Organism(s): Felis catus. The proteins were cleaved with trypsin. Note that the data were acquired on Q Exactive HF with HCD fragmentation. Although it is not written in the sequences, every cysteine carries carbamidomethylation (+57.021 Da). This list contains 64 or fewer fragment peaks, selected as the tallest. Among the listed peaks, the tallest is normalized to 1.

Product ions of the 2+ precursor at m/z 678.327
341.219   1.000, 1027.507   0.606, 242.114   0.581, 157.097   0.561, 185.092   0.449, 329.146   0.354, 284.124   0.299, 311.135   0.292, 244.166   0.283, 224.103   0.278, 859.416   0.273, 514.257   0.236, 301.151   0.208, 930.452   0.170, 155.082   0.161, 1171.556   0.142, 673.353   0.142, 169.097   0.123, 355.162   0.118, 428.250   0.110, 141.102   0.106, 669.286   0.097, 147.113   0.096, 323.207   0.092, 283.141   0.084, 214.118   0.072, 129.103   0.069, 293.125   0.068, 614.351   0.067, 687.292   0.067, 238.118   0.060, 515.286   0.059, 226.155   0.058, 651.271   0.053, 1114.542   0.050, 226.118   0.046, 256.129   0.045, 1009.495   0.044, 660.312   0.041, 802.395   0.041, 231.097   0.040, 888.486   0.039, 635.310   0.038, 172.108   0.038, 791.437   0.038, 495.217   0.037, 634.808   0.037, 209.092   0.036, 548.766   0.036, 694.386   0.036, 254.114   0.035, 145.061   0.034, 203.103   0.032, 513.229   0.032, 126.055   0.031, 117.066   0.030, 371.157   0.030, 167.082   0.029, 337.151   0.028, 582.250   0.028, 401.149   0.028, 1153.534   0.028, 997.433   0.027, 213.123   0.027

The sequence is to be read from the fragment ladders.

A precursor at m/z 678.327 with charge 2+ means a neutral mass of 1354.639 Da.

y fragments, read from the C-terminus, starting with one water and one proton (19.018):
y1 147.113: +128.095 = K
y2 244.166: +97.053 = P
y3 341.219: +97.053 = P
y4 428.250: +87.031 = S
y5 515.286: +87.036 = S
y7 673.353: +158.067 = perhaps A + S, or G + T (order unknown)
y8 802.395: +129.042 = E
y9 859.416: +57.021 = G
y10 930.452: +71.036 = A
y11 1027.507: +97.055 = P
y12 1114.542: +87.035 = S
y13 1171.556: +57.014 = G
MH+ - last y ion: 184.09 = perhaps P + S (order unknown)

For the b series, read from the N-terminus and start from a proton (1.007):
b2 185.092: +184.085 = perhaps P + S (order unknown)
b3 242.114: +57.022 = G
b4 329.146: +87.032 = S

From these steps alone: [184.085 Da]GSPAGE[158.067 Da]SSPPK.

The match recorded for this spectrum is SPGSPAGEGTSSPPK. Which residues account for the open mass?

SP accounts for the 184.085 gap (calc. 184.085).
GT accounts for the 158.067 gap (calc. 158.069).
The peptide's calculated mass is 1354.636 Da.

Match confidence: 99%
Fragment annotation: {"341.22": "y3", "1027.51": "y11", "242.11": "b3", "157.10": "a2", "185.09": "b2", "329.15": "b4", "311.14": "b4-H2O", "244.17": "y2", "224.10": "b3-H2O", "859.42": "y9", "514.26": "y11++", "301.15": "a4", "930.45": "y10", "155.08": "int. PG", "1171.56": "y13", "673.35": "y7", "169.10": "int. PA", "355.16": "int. PAGE", "428.25": "y4", "141.10": "int. PA-CO", "147.11": "y1", "323.21": "y3-H2O", "214.12": "a3", "129.10": "y1-H2O", "238.12": "int. SPA-H2O", "515.29": "y5", "226.16": "y2-H2O", "1114.54": "y12", "226.12": "int. PAG", "256.13": "int. SPA", "1009.50": "y11-H2O", "802.40": "y8", "635.31": "y14++ 13C", "634.81": "y14++", "548.77": "y12-H2O++", "145.06": "int. GS", "513.23": "int. PAGEGT", "117.07": "int. GS-CO", "167.08": "b2-H2O"}